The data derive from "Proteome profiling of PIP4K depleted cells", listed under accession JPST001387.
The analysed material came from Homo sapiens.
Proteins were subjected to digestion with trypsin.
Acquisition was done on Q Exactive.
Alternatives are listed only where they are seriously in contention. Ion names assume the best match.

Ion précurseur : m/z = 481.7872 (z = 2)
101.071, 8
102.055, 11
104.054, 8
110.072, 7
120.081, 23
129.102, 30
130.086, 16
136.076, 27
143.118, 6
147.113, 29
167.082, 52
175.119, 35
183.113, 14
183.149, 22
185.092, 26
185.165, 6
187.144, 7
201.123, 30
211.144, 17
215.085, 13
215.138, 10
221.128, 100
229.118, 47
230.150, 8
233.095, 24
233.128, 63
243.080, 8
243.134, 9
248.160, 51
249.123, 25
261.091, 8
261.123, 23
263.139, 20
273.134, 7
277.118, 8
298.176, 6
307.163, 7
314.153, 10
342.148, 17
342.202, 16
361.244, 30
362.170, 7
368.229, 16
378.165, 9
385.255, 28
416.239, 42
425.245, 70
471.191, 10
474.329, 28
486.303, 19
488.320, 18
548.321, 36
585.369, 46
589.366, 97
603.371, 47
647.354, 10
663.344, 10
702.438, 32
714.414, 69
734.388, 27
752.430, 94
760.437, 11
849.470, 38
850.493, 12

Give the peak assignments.
y5 589.366
y6 752.430
y7++ 425.245
y7-H2O++ 416.239
y1 175.119
Imm-Y 136.076
a2 183.149
y4 488.320
b2 211.144
int(PYT) 362.170

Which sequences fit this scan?
- IPYTTVLR	99%
Probably mixed in: LDADYPLR (2+), giving b2 229.118, y3 385.255, y4 548.321, y5 663.344, y6 734.388